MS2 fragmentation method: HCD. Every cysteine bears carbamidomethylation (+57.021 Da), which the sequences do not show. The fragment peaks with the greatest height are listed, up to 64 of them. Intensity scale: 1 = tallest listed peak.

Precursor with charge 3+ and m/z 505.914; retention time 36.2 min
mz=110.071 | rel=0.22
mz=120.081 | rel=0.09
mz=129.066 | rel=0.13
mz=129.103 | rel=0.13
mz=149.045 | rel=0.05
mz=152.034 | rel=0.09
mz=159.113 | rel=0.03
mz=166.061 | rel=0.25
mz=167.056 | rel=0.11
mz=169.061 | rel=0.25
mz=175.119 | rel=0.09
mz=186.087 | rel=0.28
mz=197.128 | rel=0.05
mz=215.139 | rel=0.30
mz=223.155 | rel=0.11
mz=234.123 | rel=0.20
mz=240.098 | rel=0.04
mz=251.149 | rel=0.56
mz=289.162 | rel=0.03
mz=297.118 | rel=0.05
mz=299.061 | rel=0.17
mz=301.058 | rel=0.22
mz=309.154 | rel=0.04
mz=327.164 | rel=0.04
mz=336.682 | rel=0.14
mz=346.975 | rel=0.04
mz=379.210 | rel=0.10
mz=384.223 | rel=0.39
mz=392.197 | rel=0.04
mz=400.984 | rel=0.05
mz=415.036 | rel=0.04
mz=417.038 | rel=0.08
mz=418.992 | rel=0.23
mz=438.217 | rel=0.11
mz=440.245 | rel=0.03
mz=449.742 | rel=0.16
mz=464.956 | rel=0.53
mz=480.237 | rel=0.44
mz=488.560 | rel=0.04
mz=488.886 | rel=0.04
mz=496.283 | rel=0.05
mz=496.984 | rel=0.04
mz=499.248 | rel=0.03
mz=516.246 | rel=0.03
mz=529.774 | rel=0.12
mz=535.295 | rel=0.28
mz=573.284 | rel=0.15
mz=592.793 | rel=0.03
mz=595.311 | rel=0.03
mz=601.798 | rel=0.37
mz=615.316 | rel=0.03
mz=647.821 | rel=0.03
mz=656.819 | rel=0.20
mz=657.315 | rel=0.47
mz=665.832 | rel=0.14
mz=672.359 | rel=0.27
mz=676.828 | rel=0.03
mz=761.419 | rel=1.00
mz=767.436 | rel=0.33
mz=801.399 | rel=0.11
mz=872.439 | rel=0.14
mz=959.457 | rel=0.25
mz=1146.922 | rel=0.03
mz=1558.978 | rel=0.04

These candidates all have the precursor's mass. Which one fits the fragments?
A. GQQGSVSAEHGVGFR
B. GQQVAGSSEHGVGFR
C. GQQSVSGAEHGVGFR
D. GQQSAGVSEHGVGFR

The answer is A, GQQGSVSAEHGVGFR.

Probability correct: 99%
Fragment assignments: [(175.12, "y1"), (379.21, "y3"), (535.30, "y5"), (672.36, "y6"), (336.68, "y6++"), (801.40, "y7"), (872.44, "y8"), (959.46, "y9"), (480.24, "y9++"), (529.77, "y10++"), (573.28, "y11++"), (601.80, "y12++"), (665.83, "y13++"), (186.09, "b2"), (392.20, "y7-H2O++"), (592.79, "y12-H2O++"), (656.82, "y13-H2O++"), (657.32, "y13-NH3++"), (169.06, "b2-NH3"), (297.12, "b3-NH3"), (110.07, "H immonium"), (120.08, "F immonium")]